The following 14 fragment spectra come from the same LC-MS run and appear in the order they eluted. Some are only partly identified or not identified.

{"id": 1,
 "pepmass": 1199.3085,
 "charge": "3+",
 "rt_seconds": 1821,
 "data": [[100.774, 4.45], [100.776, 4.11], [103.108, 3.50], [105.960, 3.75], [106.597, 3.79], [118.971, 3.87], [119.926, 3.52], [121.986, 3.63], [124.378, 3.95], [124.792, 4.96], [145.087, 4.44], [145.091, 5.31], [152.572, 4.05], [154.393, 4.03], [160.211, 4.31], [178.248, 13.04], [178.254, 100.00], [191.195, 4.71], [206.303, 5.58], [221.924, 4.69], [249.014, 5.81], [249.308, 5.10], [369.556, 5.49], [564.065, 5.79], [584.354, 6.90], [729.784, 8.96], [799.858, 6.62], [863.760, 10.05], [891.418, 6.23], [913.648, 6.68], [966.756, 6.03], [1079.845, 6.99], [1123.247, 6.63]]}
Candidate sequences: unassigned

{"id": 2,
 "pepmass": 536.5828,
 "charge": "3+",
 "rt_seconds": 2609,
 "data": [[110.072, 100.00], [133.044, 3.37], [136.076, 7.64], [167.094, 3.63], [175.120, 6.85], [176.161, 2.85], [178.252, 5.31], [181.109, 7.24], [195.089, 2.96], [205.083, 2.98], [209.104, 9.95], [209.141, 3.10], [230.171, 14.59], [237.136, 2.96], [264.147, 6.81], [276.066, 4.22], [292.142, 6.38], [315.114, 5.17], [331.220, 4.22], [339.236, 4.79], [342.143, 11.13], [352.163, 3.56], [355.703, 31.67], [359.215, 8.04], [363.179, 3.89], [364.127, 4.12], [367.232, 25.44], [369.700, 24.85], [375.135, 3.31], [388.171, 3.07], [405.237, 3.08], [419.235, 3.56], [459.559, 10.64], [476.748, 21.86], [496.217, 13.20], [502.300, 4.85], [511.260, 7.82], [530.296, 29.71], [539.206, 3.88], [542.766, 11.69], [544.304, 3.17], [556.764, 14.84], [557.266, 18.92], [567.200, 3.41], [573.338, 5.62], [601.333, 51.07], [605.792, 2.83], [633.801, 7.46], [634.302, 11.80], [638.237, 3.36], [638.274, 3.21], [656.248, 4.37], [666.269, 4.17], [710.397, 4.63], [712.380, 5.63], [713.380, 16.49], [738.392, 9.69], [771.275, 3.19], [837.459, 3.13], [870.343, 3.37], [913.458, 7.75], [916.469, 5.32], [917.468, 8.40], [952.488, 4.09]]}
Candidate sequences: no reliable match

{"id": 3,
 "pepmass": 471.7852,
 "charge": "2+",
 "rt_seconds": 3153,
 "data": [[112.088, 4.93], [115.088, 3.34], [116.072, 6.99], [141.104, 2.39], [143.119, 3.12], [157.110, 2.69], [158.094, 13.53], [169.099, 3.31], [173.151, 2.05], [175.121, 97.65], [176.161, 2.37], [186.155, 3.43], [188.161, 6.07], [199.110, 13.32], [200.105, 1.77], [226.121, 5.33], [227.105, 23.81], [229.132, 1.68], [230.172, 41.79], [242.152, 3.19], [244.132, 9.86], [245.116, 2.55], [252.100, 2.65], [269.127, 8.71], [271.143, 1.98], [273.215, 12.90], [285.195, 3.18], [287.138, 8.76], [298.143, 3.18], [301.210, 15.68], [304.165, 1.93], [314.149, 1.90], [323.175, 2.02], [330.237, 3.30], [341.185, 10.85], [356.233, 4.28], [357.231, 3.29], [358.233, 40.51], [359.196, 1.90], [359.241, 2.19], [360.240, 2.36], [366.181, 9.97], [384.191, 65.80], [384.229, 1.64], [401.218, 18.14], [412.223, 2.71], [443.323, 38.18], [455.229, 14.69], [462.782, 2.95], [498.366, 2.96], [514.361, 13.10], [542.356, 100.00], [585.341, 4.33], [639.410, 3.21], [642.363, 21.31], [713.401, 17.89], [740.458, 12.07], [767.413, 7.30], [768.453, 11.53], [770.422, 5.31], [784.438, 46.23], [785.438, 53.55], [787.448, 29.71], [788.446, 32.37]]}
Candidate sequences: {"[TMT6plex]-AGIAPER": 0.45}
Explained peaks: 542.356 b4, 175.121 y1, 384.191 y3-NH3, 230.172 tag ion, 358.233 b2, 443.323 a3, 227.105 int(PE), 642.363 y6, 401.218 y3, 301.210 b1, 455.229 y4-NH3, 158.094 y1-NH3, 199.110 int(PE-CO), 514.361 a4, 273.215 a1, 740.458 a6, 768.453 b6, 287.138 y2-NH3, 112.088 immonium R-NH3, 585.341 y5, 169.099 int(AP), 330.237 a2, 639.410 b5, 242.152 int(GIA), 298.143 int(APE), 462.782 p-H2O++, 157.110 y1-H2O, 141.104 int(AP-CO), 304.165 y2

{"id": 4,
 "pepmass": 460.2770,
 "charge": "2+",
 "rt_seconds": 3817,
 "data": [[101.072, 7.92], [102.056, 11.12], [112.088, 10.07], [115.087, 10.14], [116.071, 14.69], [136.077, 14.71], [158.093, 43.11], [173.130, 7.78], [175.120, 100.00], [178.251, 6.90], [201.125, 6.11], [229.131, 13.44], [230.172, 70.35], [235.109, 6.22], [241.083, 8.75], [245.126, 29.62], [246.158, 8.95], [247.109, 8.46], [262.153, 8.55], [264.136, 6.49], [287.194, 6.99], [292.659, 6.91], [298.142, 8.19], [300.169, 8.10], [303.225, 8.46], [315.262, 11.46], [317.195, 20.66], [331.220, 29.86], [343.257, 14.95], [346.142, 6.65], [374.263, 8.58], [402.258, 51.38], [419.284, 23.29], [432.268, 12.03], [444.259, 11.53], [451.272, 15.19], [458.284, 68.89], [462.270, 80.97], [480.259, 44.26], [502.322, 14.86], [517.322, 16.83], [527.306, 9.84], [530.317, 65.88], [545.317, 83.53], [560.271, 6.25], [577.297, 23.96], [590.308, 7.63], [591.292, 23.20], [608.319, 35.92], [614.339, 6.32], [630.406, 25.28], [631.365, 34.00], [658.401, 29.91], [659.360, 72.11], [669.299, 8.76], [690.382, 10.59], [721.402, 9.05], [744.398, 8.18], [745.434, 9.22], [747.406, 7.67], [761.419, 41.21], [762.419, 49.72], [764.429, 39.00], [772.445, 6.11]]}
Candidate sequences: no peptide assigned
Part of the spectrum fits: [TMT6plex]-TAQELQYAAR (3+), giving 175.120 y1, 246.158 y2, 317.195 y3, 402.258 b2, 480.259 y4, 530.317 b3, 608.319 y5, 659.360 b4, 721.402 y6, 772.445 b5

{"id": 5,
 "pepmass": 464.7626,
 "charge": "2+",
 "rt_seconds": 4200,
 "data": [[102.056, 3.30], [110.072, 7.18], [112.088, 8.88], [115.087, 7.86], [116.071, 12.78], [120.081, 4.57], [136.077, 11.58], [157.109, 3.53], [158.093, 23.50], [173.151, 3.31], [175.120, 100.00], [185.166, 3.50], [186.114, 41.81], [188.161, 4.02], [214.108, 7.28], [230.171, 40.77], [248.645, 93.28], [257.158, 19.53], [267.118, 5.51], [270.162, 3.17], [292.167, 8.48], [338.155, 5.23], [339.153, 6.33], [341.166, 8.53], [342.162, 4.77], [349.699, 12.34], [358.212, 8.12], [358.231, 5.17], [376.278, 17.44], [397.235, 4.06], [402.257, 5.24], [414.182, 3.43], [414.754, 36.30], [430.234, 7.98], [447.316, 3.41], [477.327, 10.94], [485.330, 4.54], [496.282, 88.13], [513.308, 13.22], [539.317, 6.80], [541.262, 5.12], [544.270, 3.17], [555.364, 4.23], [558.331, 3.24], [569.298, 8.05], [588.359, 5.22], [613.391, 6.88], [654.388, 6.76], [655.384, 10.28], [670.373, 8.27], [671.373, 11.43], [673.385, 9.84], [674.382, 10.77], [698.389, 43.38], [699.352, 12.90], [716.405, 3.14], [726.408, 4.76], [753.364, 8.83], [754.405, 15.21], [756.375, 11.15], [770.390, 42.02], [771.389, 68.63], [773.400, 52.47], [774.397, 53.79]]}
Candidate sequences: no reliable match

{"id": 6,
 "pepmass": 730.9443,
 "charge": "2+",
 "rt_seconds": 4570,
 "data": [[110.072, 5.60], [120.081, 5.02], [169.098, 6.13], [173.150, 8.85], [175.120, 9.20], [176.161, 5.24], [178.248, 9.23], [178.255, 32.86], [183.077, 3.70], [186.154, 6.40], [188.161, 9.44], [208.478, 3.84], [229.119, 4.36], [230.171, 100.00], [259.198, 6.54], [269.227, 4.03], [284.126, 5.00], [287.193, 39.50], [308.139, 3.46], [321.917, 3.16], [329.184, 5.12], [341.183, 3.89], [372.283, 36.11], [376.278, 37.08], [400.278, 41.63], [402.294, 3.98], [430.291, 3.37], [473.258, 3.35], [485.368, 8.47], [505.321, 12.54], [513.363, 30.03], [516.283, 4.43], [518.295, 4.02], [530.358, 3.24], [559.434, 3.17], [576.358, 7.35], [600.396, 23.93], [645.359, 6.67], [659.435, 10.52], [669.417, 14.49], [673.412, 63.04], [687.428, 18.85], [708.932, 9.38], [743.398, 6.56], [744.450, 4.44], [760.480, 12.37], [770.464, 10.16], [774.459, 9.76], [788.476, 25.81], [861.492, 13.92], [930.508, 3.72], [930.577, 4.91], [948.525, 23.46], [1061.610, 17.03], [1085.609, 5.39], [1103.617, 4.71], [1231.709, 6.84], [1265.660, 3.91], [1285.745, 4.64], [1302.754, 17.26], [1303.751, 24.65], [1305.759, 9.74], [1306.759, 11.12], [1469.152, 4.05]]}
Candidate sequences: unassigned

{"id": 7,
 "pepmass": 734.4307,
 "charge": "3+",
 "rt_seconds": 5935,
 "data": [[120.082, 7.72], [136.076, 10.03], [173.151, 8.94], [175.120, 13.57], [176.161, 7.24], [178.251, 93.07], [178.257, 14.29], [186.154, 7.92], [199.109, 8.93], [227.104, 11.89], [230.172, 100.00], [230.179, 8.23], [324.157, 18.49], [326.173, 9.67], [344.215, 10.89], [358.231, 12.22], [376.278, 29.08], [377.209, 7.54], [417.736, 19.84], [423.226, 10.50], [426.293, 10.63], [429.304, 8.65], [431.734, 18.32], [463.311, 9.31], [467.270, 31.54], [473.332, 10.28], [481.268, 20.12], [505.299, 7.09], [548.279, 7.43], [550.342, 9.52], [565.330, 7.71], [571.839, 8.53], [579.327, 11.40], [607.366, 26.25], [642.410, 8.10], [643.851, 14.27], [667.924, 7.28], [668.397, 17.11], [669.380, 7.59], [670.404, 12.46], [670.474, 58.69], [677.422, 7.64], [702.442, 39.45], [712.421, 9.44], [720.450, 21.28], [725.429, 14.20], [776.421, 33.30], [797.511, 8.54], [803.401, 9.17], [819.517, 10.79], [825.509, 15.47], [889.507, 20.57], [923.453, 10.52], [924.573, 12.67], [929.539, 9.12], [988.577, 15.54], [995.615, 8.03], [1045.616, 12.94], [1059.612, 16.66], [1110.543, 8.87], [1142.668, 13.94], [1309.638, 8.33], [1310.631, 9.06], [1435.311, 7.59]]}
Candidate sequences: {"[TMT6plex]-TM[Oxidation]QIGIVAPPEVLGSSK[TMT6plex]": 0.98}
Theoretical neutral mass: 2200.2543 Da
Explained peaks: 230.172 tag ion, 702.442 y5-H2O, 776.421 b5, 376.278 y1, 607.366 y4, 720.450 y5, 889.507 b6, 324.157 int(PPE), 1059.612 b8, 988.577 b7, 825.509 b6-CH4SO, 1142.668 y9, 1045.616 y8, 924.573 b7-CH4SO, 819.517 y6, 423.226 int(PPEV), 326.173 int(PEV), 550.342 y3, 712.421 b5-CH4SO, 463.311 y2, 571.839 y9++, 995.615 b8-CH4SO

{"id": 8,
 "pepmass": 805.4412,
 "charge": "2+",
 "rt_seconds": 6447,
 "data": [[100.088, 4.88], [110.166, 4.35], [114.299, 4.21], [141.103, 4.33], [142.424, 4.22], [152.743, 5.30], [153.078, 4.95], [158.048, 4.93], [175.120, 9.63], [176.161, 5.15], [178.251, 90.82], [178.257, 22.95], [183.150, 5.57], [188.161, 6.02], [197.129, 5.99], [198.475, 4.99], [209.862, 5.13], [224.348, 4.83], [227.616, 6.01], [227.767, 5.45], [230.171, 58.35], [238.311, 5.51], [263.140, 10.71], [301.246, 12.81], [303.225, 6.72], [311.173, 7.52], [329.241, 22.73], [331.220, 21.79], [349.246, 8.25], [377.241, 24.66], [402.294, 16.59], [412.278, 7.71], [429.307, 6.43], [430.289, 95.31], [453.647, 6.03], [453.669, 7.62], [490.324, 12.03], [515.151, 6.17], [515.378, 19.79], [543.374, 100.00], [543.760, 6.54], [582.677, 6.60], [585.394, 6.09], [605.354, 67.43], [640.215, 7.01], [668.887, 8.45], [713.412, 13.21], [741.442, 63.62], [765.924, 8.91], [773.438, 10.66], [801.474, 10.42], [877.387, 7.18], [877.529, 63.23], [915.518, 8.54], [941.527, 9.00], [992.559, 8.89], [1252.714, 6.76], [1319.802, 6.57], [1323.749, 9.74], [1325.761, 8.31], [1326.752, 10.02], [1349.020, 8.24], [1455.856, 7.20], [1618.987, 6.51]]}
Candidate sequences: {"[TMT6plex]-FIDPVNM[Oxidation]ILM[Oxidation]R": 0.70}
Explained peaks: 605.354 b3, 230.171 tag ion, 377.241 b1, 490.324 b2, 773.438 p-CH4SO++, 801.474 b5, 175.120 y1, 941.527 y8-CH4SO, 915.518 b6, 349.246 a1

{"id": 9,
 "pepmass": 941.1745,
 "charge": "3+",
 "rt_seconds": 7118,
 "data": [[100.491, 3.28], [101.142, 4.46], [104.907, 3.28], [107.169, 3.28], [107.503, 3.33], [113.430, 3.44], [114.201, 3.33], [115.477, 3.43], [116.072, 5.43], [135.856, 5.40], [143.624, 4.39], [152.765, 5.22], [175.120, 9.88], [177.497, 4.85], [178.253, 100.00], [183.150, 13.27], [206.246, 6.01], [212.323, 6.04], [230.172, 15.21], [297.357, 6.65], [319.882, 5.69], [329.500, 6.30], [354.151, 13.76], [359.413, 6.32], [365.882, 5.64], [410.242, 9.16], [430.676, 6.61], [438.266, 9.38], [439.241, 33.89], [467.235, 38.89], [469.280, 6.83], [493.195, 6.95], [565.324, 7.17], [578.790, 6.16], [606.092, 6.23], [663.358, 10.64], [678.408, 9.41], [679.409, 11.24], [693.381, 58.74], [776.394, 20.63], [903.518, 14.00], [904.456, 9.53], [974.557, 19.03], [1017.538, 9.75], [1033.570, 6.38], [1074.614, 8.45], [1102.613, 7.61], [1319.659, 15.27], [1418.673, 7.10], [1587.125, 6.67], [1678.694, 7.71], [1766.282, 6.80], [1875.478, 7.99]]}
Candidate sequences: {"[TMT6plex]-SFTQPIAQLSSISNTLQSTAAAAER": 0.90}
Theoretical neutral mass: 2820.4820 Da
Explained peaks: 693.381 b4, 776.394 y8, 974.557 b7, 1319.659 y13, 230.172 tag ion, 903.518 b6, 175.120 y1, 1017.538 y10, 904.456 y9, 410.242 int(QPIA), 1074.614 a8, 1102.613 b8, 565.324 b3

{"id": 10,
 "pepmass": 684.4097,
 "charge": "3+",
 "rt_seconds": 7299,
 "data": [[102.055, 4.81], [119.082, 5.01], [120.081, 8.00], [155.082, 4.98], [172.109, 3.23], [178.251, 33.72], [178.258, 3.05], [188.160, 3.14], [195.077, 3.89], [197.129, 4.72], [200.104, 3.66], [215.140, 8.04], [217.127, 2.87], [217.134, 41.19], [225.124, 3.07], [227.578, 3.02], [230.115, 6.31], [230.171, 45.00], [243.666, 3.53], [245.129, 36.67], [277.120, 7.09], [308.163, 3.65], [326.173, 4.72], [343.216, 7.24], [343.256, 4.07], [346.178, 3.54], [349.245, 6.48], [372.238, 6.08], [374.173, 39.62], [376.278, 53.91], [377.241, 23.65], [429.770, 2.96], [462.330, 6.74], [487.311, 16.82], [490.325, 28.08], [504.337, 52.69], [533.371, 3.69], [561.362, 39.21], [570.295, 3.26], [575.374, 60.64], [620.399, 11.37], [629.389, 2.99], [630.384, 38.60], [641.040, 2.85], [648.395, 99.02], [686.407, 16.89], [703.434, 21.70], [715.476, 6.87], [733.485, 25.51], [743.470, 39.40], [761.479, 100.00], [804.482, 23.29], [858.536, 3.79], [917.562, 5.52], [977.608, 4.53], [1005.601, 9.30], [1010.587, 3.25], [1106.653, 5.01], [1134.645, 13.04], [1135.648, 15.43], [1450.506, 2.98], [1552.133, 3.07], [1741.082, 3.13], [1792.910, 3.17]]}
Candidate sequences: {"[TMT6plex]-FLASLPFELTQAQK[TMT6plex]": 0.99}
Theoretical neutral mass: 2050.1869 Da
Explained peaks: 761.479 b5, 648.395 b4, 575.374 y3, 376.278 y1, 504.337 y2, 230.171 tag ion, 217.134 int(PF-CO), 374.173 int(PFE), 743.470 b5-H2O, 561.362 b3, 630.384 b4-H2O, 245.129 int(PF), 490.325 b2, 733.485 a5, 377.241 b1, 804.482 y5, 703.434 y4, 686.407 y4-NH3, 487.311 y2-NH3, 1135.648 b8 isotope, 1134.645 b8, 620.399 a4, 1005.601 b7, 215.140 int(LT), 120.081 immonium F, 277.120 int(FE), 462.330 a2, 349.245 a1, 230.115 int(TQ), 917.562 y6, 1106.653 a8, 102.055 immonium E, 197.129 int(LT-H2O), 977.608 a7, 858.536 b6, 533.371 a3, 200.104 int(QA), 172.109 int(QA-CO)

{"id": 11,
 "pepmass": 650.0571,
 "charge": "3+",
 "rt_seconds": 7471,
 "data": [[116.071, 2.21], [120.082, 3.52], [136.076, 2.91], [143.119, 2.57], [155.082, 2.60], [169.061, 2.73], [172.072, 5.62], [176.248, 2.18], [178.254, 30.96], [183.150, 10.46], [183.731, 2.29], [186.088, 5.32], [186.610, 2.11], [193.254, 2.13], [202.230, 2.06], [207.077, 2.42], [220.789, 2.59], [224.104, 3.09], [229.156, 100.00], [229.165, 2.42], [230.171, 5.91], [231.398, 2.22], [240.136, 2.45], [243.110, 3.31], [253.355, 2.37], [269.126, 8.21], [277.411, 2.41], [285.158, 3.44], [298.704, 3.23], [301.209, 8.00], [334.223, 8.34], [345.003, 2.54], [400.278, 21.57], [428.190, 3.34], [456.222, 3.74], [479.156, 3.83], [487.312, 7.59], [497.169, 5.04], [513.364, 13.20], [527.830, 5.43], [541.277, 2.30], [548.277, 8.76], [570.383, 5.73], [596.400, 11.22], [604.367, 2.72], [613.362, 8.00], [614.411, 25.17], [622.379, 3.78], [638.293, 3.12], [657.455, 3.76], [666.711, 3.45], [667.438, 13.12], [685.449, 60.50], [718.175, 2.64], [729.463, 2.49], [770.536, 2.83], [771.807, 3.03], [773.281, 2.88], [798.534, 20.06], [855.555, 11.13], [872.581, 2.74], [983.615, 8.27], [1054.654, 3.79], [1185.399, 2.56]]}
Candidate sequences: unassigned

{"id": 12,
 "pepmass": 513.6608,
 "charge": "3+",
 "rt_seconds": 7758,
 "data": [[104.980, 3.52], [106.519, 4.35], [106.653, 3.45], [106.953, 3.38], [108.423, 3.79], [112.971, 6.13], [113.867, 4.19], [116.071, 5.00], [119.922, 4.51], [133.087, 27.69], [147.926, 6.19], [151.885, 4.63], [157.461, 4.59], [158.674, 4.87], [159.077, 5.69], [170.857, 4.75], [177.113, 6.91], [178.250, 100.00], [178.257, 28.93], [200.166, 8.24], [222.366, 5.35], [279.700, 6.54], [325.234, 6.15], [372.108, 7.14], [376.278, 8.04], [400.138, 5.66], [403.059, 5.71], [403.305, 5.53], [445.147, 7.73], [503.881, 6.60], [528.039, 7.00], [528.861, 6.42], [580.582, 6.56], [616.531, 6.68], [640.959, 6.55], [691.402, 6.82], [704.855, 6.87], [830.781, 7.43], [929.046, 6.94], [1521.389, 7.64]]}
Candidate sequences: not identified

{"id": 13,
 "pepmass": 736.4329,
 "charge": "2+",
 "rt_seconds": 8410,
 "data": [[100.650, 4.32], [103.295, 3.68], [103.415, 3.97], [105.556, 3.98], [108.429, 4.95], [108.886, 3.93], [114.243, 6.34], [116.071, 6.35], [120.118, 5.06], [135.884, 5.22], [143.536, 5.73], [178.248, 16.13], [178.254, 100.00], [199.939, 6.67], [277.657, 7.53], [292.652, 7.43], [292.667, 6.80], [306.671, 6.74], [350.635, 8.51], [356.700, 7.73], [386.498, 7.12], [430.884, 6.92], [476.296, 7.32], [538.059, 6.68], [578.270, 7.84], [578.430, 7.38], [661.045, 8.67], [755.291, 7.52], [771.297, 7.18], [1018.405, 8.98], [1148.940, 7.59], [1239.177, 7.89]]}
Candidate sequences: no peptide assigned

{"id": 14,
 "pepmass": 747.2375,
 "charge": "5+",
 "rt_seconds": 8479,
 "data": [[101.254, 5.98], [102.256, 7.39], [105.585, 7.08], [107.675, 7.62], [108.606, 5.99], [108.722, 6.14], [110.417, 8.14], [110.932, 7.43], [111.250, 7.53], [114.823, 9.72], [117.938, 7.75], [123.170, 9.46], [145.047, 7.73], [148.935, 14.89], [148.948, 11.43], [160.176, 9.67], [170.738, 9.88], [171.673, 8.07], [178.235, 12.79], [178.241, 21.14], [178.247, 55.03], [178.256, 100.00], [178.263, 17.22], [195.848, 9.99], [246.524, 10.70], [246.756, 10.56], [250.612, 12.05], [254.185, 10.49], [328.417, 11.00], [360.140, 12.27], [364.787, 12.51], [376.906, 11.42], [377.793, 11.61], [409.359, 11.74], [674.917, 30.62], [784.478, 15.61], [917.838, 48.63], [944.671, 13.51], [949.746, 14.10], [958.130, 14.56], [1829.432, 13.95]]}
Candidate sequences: unassigned

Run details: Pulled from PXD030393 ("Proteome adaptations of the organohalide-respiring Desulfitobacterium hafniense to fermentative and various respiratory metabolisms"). The sample material stems from Desulfitobacterium hafniense DCB-2. Sample details: strain: DCB-2; material: cells; extract: OFF-Gel peptide fraction; fraction: 07. Proteolysis: trypsin. Mass spectrometer Orbitrap Fusion Lumos, fragmentation HCD.